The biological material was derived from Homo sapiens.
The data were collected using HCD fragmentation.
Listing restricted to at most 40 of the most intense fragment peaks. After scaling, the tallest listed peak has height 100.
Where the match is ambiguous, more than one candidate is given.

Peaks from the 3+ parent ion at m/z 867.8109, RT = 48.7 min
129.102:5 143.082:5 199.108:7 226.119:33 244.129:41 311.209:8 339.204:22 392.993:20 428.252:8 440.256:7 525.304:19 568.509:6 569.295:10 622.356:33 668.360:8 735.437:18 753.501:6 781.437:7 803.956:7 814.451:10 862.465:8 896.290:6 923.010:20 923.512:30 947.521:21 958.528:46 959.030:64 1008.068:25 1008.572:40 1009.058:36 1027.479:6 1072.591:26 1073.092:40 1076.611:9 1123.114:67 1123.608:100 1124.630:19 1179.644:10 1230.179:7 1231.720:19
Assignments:
428.252 → y(4)
525.304 → y(5)
622.356 → y(6)
735.437 → y(7)
947.521 → y(9)
1231.720 → y(12)
923.010 → y(18)^2
958.528 → y(19)^2
1008.068 → y(20)^2
1072.591 → y(21)^2
1123.114 → y(22)^2
1179.644 → y(23)^2
1230.179 → y(24)^2
143.082 → b(2)
244.129 → b(3)
129.102 → y(1)-H2O
226.119 → b(3)-H2O
339.204 → b(4)-H2O
440.256 → b(5)-H2O
569.295 → b(6)-H2O
668.360 → b(7)-H2O
923.512 → y(18)^2 iso1
959.030 → y(19)^2 iso1
1008.572 → y(20)^2 iso1
1073.092 → y(21)^2 iso1
1123.608 → y(22)^2 iso1
Proposed sequence: AATLTEVANGIESLGVKPDLPPPPSK (almost certain)
Calculated monoisotopic mass: 2600.4061 Da
Share of listed intensity explained: 82%
Cleavages seen: 13 of 25
From protein: Host cell factor 1 (HCFC1, P51610)
Measured neutral mass: 2600.411 Da
Order not fixed by the main ion series: N9-L14, G15-K17, P18-D19, P23-K26